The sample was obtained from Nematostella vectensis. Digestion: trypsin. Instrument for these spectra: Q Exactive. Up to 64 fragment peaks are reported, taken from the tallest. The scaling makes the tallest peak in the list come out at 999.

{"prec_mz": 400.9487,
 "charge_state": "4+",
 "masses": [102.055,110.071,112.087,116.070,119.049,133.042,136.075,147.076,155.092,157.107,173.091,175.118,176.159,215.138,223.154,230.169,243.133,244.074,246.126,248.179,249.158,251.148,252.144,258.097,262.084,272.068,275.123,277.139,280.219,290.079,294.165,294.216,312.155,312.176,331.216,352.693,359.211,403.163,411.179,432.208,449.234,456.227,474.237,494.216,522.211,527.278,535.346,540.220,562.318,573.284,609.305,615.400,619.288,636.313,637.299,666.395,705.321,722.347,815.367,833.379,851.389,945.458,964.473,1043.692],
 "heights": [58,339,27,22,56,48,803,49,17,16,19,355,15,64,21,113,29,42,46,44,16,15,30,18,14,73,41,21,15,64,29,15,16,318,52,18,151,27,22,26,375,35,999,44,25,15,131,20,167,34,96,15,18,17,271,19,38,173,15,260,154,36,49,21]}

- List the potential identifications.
  [TMT6plex]-EDYIEC[Carbamidomethyl]LHHR
Confidence: 99%
Lower-ranked matches: none

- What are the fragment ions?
  * 102.06 = E immonium
* 110.07 = H immonium
* 112.09 = R-NH3 immonium
* 133.04 = C(cam) immonium
* 136.08 = Y immonium
* 157.11 = y1-H2O
* 175.12 = y1
* 215.14 = internal IE-CO
* 223.15 = internal LH-CO
* 230.17 = intact tag
* 243.13 = internal IE
* 251.15 = internal LH
* 262.08 = internal EC[Carbamidomethyl]-CO
* 272.07 = internal EC[Carbamidomethyl]-H2O
* 275.12 = internal HH
* 290.08 = internal EC[Carbamidomethyl]
* 294.17 = y2-H2O
* 312.18 = y2
* 331.22 = a1
* 359.21 = b1
* 403.16 = internal IEC[Carbamidomethyl]
* 411.18 = internal C[Carbamidomethyl]LH
* 432.21 = y3-NH3
* 449.23 = y3
* 456.23 = b2-H2O
* 474.24 = b2
* 540.22 = internal EC[Carbamidomethyl]LH
* 562.32 = y4
* 609.31 = a3
* 619.29 = b3-H2O
* 637.30 = b3
* 705.32 = y5-NH3
* 722.35 = y5
* 833.38 = y6-H2O
* 851.39 = y6
* 964.47 = y7